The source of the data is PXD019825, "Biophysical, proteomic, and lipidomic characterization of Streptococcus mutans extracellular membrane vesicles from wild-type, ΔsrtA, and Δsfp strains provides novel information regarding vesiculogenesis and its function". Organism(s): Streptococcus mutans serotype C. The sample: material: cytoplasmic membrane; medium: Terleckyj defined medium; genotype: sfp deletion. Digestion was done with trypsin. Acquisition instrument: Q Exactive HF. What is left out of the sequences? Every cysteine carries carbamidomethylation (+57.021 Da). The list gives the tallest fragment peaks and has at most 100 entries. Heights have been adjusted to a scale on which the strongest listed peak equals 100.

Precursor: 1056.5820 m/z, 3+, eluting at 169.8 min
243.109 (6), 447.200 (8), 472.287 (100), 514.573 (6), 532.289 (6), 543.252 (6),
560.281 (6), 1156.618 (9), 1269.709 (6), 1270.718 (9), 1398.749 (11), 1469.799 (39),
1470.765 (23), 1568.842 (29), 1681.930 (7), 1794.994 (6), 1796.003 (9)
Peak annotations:
472.29: y4
1156.62: y10
1269.71: y11 +I
1398.75: y12 +E
1469.80: y13 +A
1568.84: y14 +V
1681.93: y15 +L
1794.99: y16 +L
447.20: b4
560.28: b5 +I
543.25: b5-NH3
532.29: a5
243.11: int QN
1270.72: y11 13C
1796.00: y16 13C
Best hit: FGQNIEELLETVLLVAEIQELKADPTVR, probability 90%
Modified residues: none
Matched intensity: 90%
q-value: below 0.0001
Taxon: Streptococcus mutans
Precursor neutral mass: 3166.724 Da
Residues whose order the peaks leave open: F1-N4, E6-V12, Q19-D24, P25-R28